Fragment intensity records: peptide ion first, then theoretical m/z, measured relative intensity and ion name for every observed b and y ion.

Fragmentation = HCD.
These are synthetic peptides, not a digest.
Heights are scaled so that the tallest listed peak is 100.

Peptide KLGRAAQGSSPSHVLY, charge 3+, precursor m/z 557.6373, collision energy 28
182.081 / 18.9% y1
242.186 / 3.7% b2
295.165 / 62.0% y2
299.195 / 2.5% b6++
358.192 / 5.1% y6++
363.224 / 10.7% b7++
391.735 / 4.4% b8++
394.234 / 4.0% y3
401.708 / 1.8% y7++
435.251 / 8.0% b9++
478.767 / 11.3% b10++
527.294 / 1.9% b11++
531.293 / 3.1% y4
570.810 / 52.2% b12++
618.325 / 1.5% y5
639.339 / 100.0% b13++
688.873 / 72.2% b14++
715.363 / 33.3% y14++
715.377 / 33.3% y6
725.442 / 2.1% b7
745.415 / 9.6% b15++
771.905 / 36.4% y15++
782.463 / 1.4% b8
802.409 / 3.7% y7
889.441 / 1.9% y8
946.463 / 5.1% y9
956.527 / 1.4% b10
1140.612 / 1.5% b12

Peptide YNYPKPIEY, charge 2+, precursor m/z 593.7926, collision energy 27
182.081 / 47.2% y1
278.114 / 100.0% b2
311.124 / 7.6% y2
373.708 / 2.1% y6++
424.208 / 1.8% y3
441.177 / 12.3% b3
455.239 / 3.9% y7++
503.256 / 4.1% b8++
521.261 / 32.4% y4
538.230 / 1.7% b4
649.356 / 11.2% y5
746.408 / 77.3% y6
763.377 / 1.4% b6
876.461 / 17.1% b7
909.472 / 49.2% y7
1005.504 / 20.7% b8
1023.515 / 10.1% y8

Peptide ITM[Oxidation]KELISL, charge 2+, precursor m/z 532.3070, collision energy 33
132.102 / 40.1% y1
215.139 / 12.4% b2
219.134 / 100.0% y2
362.174 / 3.9% b3
366.702 / 3.4% b6++
466.760 / 3.5% b8++
475.765 / 5.3% y8++
490.269 / 6.0% b4
574.345 / 4.8% y5
619.312 / 26.2% b5
702.440 / 6.6% y6
732.396 / 52.8% b6
845.480 / 17.3% b7
849.475 / 14.3% y7
932.512 / 5.5% b8
950.523 / 13.6% y8

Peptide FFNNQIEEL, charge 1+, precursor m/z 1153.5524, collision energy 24
295.144 / 3.0% b2
409.187 / 3.8% b3
503.271 / 4.3% y4
523.230 / 11.3% b4
631.330 / 11.1% y5
651.289 / 80.9% b5
745.373 / 10.4% y6
764.373 / 100.0% b6
893.415 / 53.4% b7
1022.458 / 72.9% b8

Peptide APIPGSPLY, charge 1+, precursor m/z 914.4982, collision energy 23
169.097 / 0.6% b2
182.081 / 0.3% y1
282.181 / 1.7% b3
379.234 / 1.2% b4
392.218 / 6.5% y3
436.255 / 1.2% b5
479.250 / 1.6% y4
523.287 / 20.2% b6
536.271 / 0.3% y5
620.340 / 0.7% b7
633.324 / 100.0% y6
733.424 / 7.1% b8
746.408 / 6.2% y7
843.461 / 1.5% y8

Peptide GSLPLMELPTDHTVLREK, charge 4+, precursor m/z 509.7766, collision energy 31
145.061 / 3.2% b2
147.113 / 3.3% y1
258.145 / 1.9% b3
276.155 / 0.6% y2
355.198 / 3.1% b4
399.219 / 12.7% y10+++
432.257 / 3.4% y3
436.914 / 0.9% y11+++
441.761 / 11.0% y7++
468.282 / 2.7% b5
499.275 / 5.5% y8++
523.608 / 0.8% y13+++
545.341 / 6.9% y4
549.799 / 12.0% y9++
587.650 / 4.6% b16+++
593.654 / 18.4% y15+++
598.325 / 100.0% y10++
599.322 / 18.5% b6
644.409 / 7.3% y5
654.867 / 18.1% y11++
719.388 / 11.5% y12++
728.365 / 3.7% b7
745.457 / 11.6% y6
784.909 / 34.5% y13++
841.449 / 11.9% b8
841.451 / 11.9% y14++
882.516 / 8.4% y7
997.543 / 3.6% y8
1098.590 / 2.2% y9
1195.643 / 7.3% y10